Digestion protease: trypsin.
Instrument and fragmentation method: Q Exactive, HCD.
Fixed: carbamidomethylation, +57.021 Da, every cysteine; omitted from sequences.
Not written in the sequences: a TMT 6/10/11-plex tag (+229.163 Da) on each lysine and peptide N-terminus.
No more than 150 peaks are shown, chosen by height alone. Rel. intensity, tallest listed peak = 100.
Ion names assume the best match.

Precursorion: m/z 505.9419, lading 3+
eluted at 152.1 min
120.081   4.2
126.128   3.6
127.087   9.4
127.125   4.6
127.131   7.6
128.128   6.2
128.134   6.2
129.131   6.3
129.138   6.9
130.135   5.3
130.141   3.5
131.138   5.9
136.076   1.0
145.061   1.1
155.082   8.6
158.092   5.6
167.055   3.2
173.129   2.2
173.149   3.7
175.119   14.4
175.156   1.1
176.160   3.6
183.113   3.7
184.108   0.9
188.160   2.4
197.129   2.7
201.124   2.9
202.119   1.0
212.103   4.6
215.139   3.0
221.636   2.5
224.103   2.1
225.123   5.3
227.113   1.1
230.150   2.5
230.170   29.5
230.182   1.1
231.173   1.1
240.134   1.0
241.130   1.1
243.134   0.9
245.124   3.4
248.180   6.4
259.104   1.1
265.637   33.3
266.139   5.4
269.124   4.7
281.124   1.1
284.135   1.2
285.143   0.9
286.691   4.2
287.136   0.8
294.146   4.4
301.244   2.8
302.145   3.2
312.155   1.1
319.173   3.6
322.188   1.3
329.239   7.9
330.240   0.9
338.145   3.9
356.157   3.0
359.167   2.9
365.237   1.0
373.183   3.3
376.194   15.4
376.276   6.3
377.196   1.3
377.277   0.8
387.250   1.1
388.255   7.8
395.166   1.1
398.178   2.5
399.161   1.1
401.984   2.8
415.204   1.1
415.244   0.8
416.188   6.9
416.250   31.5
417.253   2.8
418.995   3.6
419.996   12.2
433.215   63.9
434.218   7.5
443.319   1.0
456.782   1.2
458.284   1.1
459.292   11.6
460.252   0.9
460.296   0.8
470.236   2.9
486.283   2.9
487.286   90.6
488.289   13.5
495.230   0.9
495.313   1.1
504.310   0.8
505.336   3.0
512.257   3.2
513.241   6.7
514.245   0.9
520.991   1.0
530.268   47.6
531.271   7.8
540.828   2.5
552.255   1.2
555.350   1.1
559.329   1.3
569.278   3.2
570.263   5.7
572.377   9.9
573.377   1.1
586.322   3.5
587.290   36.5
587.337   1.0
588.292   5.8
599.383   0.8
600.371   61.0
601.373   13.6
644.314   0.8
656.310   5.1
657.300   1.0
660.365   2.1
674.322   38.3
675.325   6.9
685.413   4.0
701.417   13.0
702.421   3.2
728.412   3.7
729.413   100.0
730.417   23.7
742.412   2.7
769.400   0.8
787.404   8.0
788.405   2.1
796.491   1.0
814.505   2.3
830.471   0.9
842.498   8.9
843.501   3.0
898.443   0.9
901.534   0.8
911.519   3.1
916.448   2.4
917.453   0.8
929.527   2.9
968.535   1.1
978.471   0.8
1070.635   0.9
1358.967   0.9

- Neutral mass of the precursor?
  1514.804 Da, found by subtracting 1.00728 from the m/z and multiplying the difference by 3.

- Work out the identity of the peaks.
  y1+ +R: 175.119
y3+ +GS: 319.173
y4+ +G: 376.194
y5+ +G: 433.215
y6+ +P: 530.268
y6++: 265.637
y7+ +G: 587.290
y7++: 294.146
y8+ +S: 674.322
y9+ +L: 787.404
y10+ +E: 916.448
b1+ +W: 416.250
b2+ +A: 487.286
b3+ +I: 600.371
b4+ +E: 729.413
b5+ +L: 842.498
b6+ +S: 929.527
y1-NH3+: 158.092
y2-NH3+: 245.124
y3-NH3+: 302.145
y4-NH3+: 359.167
y5-H2O+: 415.204
y5-NH3+: 416.188
y6-H2O+: 512.257
y6-NH3+: 513.241
y7-H2O+: 569.278
y7-NH3+: 570.263
y7-H2O++: 285.143
y8-H2O+: 656.310
y8-NH3+: 657.300
y9-H2O+: 769.400
y10-H2O+: 898.443
b6-H2O+: 911.519
b7-H2O+: 968.535
a1+: 388.255
a2+: 459.292
a3+: 572.377
a4+: 701.417
a5+: 814.505
a6+: 901.534
GP-CO internal: 127.087
SG internal: 145.061
GP internal: 155.082
LS-CO internal: 173.129
LS-H2O internal: 183.113
LS internal: 201.124
GPG internal: 212.103
IE-CO internal: 215.139
IE-H2O internal: 225.123
IE internal: 243.134
GGGS internal: 259.104
GPGG internal: 269.124
PGGGS internal: 356.157
cleaved tag: 230.170
tag reporter: 126.128
tag reporter: 127.125
tag reporter: 127.131
tag reporter: 128.128
tag reporter: 128.134
tag reporter: 129.131
tag reporter: 129.138
tag reporter: 130.135
tag reporter: 130.141
tag reporter: 131.138
cleaved tag 13C: 231.173
y6++ 13C: 266.139
y4+ 13C: 377.196
b1+ 13C: 417.253
y5+ 13C: 434.218
a2+ 13C: 460.296
b2+ 13C: 488.289
y6-NH3+ 13C: 514.245
y6+ 13C: 531.271
a3+ 13C: 573.377
y7+ 13C: 588.292
b3+ 13C: 601.373
y8+ 13C: 675.325
a4+ 13C: 702.421
b4+ 13C: 730.417
y9+ 13C: 788.405
b5+ 13C: 843.501
y10+ 13C: 917.453

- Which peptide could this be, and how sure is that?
  WAIELSGPGGGSR
Estimated probability: 99%

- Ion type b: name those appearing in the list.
  b1, b2, b3, b4, b5 and b6.

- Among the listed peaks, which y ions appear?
  y1, y3, y4, y5, y6, y7, y8, y9 and y10.

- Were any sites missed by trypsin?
  There are none.